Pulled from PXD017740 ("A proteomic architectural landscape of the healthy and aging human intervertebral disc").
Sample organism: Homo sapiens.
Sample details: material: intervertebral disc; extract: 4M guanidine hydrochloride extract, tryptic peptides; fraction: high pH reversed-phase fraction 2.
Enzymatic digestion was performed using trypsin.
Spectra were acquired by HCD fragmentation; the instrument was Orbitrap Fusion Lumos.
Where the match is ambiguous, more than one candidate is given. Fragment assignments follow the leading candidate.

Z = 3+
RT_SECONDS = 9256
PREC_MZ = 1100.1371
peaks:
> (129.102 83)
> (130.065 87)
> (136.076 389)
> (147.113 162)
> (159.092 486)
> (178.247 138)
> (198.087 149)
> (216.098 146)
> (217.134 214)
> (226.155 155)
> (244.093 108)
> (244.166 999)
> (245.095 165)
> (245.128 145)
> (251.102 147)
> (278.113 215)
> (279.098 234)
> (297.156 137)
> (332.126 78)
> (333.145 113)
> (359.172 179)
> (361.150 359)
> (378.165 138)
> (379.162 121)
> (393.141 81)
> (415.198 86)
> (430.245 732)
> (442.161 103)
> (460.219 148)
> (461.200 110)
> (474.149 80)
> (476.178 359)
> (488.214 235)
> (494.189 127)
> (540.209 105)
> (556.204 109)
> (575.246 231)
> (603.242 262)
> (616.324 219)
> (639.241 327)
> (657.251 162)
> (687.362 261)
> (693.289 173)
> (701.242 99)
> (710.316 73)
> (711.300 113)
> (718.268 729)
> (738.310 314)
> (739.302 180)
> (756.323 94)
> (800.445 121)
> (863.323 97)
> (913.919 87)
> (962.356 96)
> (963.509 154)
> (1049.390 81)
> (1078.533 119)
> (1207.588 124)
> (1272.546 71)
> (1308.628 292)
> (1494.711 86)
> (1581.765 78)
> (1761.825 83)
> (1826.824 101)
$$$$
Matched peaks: 129.102 y1-18; 136.076 immonium Y; 147.113 y1; 159.092 immonium W; 198.087 internal NT-18; 216.098 internal NT; 217.134 internal PF-28; 226.155 y2-18; 244.093 internal NE; 244.166 y2; 245.095 internal PM[+15.9949]; 245.128 internal PF; 251.102 a2; 278.113 internal YN; 279.098 b2; 332.126 internal PM[+15.9949]S; 359.172 internal PFN; 361.150 internal YNT-18; 379.162 internal YNT; 393.141 internal DYN; 430.245 y3; 442.161 b3; 474.149 internal NEDD; 488.214 internal PFNE; 494.189 internal DYNT; 556.204 b4; 603.242 internal PFNED; 616.324 y4; 639.241 b5-18; 657.251 b5; 687.362 y5; 718.268 internal PFNEDD; 738.310 b6-18; 756.323 b6; 800.445 y6; 963.509 y7; 1078.533 y8; 1207.588 y9; 1308.628 y10; 1494.711 y11; 1761.825 y14-64
Best candidate: YDYNTVPFNEDDPM[+15.9949]SWTEDYLAWWPK
Confidence in the match: 0.65
Not ruled out: YDYNTVP[+15.9949]FNEDDPMSWTEDYLAWWPK (confidence 0.15); YDYNTVPFNEDDP[+15.9949]MSWTEDYLAWWPK (confidence 0.15)
The site of the modification is ambiguous.
Protein: Cartilage intermediate layer protein 1 (CILP, O75339); Location: 922-947